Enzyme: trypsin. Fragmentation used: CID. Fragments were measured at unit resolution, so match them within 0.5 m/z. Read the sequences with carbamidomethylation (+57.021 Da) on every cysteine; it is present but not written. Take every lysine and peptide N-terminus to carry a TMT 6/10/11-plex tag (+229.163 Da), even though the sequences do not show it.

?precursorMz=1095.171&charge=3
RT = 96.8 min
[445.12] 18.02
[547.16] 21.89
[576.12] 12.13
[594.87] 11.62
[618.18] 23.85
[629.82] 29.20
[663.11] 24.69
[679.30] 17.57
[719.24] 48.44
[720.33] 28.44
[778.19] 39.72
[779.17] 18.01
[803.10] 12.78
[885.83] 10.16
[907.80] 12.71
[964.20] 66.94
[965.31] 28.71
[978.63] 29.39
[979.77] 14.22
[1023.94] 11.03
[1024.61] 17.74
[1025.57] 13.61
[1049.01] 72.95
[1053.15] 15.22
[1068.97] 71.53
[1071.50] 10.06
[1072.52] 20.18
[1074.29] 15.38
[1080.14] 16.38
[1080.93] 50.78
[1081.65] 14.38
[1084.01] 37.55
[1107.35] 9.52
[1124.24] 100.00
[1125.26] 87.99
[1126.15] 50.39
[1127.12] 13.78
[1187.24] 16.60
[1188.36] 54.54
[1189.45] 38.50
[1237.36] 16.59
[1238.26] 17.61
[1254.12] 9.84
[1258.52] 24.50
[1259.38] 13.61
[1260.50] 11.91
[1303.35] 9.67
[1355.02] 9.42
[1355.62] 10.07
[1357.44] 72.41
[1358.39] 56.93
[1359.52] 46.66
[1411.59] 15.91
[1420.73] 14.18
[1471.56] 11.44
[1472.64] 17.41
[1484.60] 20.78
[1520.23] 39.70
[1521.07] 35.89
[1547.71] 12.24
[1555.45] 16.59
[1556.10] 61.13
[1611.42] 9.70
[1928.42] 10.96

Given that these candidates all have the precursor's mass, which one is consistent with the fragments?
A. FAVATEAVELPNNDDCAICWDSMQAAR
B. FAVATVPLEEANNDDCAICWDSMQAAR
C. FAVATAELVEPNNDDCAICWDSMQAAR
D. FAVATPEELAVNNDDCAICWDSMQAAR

Pick D, FAVATPEELAVNNDDCAICWDSMQAAR.

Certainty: firm
Fragment annotation: y9 (1124.24) | y9 13C (1125.26) | y18++ (1049.01) | b11 (1357.44) | y8 (964.20) | b11 13C (1358.39) | b18++ (1080.93) | b5 (719.24) | y7 (778.19) | b10++ (629.82) | y8 13C (965.31) | b5 13C (720.33) | y6 (663.11) | b10 (1258.52) | b4 (618.18) | b3 (547.16) | y4 (445.12) | y7 13C (779.17) | b11++ (679.30) | y10 (1237.36) | b26++ (1555.45) | b8 (1074.29) | b10 13C (1259.38) | y5 (576.12) | b12 (1471.56) | b17++ (1023.94) | b18-H2O++ (1071.50) | y9-NH3 (1107.35) | b22++ (1355.02)